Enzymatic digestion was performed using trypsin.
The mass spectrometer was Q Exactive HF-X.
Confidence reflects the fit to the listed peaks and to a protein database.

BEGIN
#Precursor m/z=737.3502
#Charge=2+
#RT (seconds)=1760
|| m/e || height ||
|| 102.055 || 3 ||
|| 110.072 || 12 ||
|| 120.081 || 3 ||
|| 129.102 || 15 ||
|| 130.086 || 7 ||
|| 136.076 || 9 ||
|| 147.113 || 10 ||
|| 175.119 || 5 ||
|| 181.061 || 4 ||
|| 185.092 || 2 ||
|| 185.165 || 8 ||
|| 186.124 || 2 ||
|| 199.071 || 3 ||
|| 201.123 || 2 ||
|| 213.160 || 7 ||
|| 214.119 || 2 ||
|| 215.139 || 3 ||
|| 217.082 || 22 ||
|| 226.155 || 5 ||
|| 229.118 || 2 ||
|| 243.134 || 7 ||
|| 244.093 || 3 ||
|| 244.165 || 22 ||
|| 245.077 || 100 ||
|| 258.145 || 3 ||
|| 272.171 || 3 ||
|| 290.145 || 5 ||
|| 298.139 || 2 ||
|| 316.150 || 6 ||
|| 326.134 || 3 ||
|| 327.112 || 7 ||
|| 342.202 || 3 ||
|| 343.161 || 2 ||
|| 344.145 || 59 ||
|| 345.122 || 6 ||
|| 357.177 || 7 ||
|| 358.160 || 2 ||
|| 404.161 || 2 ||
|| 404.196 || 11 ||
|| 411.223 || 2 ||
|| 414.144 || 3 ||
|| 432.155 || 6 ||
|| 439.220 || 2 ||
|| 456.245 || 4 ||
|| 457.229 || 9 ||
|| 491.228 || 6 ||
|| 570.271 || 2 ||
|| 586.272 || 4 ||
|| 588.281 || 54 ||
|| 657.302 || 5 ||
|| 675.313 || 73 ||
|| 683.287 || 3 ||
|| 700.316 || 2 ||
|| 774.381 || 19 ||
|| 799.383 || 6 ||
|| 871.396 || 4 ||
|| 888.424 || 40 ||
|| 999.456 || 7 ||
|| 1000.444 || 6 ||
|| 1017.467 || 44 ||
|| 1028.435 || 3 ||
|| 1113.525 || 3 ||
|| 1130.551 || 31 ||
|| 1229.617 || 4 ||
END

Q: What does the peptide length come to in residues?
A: 13 residues long.

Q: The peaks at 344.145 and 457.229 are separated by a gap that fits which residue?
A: The residue matching the gap of 113.084 is leucine or isoleucine (L/I), residue mass 113.084.

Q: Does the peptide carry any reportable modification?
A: Yes, as follows: carbamidomethylation on C11.

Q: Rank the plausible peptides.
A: DEVLENVSPSC(+57.02)PK
Estimated confidence: very strong

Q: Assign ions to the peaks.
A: 102.055 = E immonium, 129.102 = y1-H2O, 130.086 = y1-NH3, 147.113 = y1, 185.092 = SP internal, 185.165 = VL-CO internal, 186.124 = NV-CO internal, 201.123 = EV-CO internal, 213.160 = VL internal, 214.119 = NV internal, 215.139 = LE-CO internal, 217.082 = a2, 226.155 = y2-H2O, 229.118 = EV internal, 243.134 = LE internal, 244.093 = EN internal, 244.165 = y2, 245.077 = b2, 316.150 = a3, 326.134 = b3-H2O, 327.112 = PSC(+57.02)-H2O internal, 342.202 = EVL internal, 343.161 = ENV internal, 344.145 = b3, 345.122 = PSC(+57.02) internal, 357.177 = LEN internal, 404.196 = y3, 432.155 = SPSC(+57.02) internal, 439.220 = b4-H2O, 456.245 = VLEN internal, 457.229 = b4, 491.228 = y4, 570.271 = y5-H2O, 586.272 = b5, 588.281 = y5, 657.302 = y6-H2O, 675.313 = y6, 683.287 = b6-NH3, 700.316 = b6, 774.381 = y7, 799.383 = b7, 871.396 = y8-NH3, 888.424 = y8, 999.456 = y9-H2O, 1000.444 = y9-NH3, 1017.467 = y9, 1113.525 = y10-NH3, 1130.551 = y10, 1229.617 = y11

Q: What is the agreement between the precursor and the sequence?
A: The theoretical value, m/z 737.3481, yields a relative error of +2.8 ppm.